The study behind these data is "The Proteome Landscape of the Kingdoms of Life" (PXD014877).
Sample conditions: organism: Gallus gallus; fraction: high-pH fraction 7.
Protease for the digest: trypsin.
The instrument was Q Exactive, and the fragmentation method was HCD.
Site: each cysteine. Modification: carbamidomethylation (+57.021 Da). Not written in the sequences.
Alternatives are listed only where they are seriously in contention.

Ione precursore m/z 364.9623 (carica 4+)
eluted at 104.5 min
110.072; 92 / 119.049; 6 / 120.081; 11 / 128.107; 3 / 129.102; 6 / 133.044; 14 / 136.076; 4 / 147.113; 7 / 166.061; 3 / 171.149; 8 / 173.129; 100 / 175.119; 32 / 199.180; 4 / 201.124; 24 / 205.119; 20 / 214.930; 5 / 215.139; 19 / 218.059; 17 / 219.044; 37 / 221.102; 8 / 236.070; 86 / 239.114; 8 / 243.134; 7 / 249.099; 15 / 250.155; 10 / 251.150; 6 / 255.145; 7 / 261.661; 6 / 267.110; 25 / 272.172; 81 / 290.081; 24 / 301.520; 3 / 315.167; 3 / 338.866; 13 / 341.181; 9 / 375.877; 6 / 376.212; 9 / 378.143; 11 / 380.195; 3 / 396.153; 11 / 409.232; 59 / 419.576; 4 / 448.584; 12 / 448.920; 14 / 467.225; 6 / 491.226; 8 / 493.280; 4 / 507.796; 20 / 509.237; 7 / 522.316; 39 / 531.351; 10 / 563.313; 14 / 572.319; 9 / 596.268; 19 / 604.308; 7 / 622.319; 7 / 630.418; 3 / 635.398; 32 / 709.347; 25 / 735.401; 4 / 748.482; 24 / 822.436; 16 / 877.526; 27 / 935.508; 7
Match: ISLEHEILLHPR [high]
Molecular formula: C66H109N19O18 | Calculated monoisotopic mass: 1455.8198 Da | Share of listed intensity explained: 70% | Cleavages seen: 11 of 11 | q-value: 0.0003 | Order not fixed by the main ion series: none
Identified fragments:
173.13,a_2
110.07,imm H
272.17,y_2
409.23,y_3
522.32,y_4
175.12,y_1
635.40,y_5
877.53,y_7
709.35,b_6
267.11,int. EH
201.12,b_2
748.48,y_6
507.80,y_8++
205.12,y_3++
215.14,int. LE-CO
822.44,b_7
249.10,int. EH-H2O
448.92,y_11+++ iso1
563.31,y_9-H2O++
338.87,y_8+++
448.58,y_11+++
396.15,int. EHE
378.14,int. EHE-H2O
572.32,y_9++
239.11,int. EH-CO
509.24,int. LEHE
243.13,int. LE
255.15,y_2-NH3
261.66,y_4++
467.23,int. SLEH
251.15,int. LH
493.28,int. HEIL
419.58,y_10+++
380.20,int. LEH